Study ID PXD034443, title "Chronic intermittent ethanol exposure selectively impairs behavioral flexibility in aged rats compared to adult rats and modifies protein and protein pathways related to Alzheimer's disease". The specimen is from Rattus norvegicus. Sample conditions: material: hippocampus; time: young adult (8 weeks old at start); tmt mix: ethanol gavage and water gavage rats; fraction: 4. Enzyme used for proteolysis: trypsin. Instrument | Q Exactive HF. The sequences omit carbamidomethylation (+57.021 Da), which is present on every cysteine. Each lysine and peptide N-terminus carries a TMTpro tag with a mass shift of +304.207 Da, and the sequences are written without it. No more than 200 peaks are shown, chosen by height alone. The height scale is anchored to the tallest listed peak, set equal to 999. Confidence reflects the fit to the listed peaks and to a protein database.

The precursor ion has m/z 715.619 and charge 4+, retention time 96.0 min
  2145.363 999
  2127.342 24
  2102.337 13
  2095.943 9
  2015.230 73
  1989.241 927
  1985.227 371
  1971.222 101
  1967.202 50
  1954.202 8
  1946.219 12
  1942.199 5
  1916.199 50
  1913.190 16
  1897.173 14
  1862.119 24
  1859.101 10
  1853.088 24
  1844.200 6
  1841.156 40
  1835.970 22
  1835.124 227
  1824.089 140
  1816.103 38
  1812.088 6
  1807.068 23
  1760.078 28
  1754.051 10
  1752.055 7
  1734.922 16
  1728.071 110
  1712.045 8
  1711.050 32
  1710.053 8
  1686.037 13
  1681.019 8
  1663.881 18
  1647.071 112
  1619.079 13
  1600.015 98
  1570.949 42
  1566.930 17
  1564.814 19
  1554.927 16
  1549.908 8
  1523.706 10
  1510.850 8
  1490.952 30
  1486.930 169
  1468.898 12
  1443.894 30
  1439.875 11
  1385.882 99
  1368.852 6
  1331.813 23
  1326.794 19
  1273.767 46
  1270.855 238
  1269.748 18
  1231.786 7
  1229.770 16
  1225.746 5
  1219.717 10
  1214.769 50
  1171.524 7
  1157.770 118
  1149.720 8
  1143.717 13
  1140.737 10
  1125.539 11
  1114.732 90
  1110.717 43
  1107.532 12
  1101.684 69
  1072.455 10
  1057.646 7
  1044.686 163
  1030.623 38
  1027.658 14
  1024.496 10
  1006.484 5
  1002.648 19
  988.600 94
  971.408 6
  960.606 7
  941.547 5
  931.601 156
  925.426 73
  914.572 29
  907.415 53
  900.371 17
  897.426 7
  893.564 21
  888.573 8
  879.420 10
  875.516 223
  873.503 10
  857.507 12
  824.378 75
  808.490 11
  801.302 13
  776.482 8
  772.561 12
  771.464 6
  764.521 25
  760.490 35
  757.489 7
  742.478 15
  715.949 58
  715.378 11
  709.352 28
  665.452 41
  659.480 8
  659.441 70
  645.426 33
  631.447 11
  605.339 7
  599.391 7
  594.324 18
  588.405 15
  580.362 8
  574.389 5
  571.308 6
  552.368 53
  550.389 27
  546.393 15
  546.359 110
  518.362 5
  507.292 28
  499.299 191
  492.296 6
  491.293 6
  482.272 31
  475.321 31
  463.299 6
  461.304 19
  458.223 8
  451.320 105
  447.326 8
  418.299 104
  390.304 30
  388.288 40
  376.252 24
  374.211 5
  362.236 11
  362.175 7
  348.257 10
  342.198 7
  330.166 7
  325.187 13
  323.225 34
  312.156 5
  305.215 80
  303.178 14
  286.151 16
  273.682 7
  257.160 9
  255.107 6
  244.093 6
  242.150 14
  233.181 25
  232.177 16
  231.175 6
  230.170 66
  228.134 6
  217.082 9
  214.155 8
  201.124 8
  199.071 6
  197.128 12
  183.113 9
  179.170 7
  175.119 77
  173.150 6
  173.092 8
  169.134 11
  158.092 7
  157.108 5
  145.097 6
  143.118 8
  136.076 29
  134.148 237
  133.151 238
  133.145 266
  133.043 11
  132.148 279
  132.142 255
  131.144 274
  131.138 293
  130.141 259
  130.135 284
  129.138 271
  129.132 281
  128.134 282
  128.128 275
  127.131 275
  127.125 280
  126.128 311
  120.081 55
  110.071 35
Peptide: AMSDDTVTAVCCTLHEVITK (0.90)
Mods: only the fixed ones | Explained intensity: 42% | Bonds covered: 17 of 19 | Residues the ladder does not order: C11-T13
Annotated peaks: 110.071 -> immonium H; 126.128 -> reporter ion; 127.125 -> reporter ion; 127.131 -> reporter ion; 128.128 -> reporter ion; 128.134 -> reporter ion; 129.132 -> reporter ion; 129.138 -> reporter ion; 130.135 -> reporter ion; 130.141 -> reporter ion; 131.138 -> reporter ion; 131.144 -> reporter ion; 132.142 -> reporter ion; 132.148 -> reporter ion; 133.043 -> immonium C(cam); 133.145 -> reporter ion; 133.151 -> reporter ion; 134.148 -> reporter ion; 305.215 -> whole tag; 348.257 -> a1; 376.252 -> b1; 451.320 -> y1; 507.292 -> b2; 552.368 -> y2; 594.324 -> b3; 665.452 -> y3; 709.352 -> b4; 764.521 -> y4; 824.378 -> b5; 893.564 -> y5; 897.426 -> a6; 907.415 -> b6-H2O; 925.426 -> b6; 1006.484 -> b7-H2O; 1024.496 -> b7; 1030.623 -> y6; 1107.532 -> b8-H2O; 1125.539 -> b8; 1143.717 -> y7; 1564.814 -> y10; 1663.881 -> y11; 1734.922 -> y12; 1835.970 -> y13; 2095.943 -> b16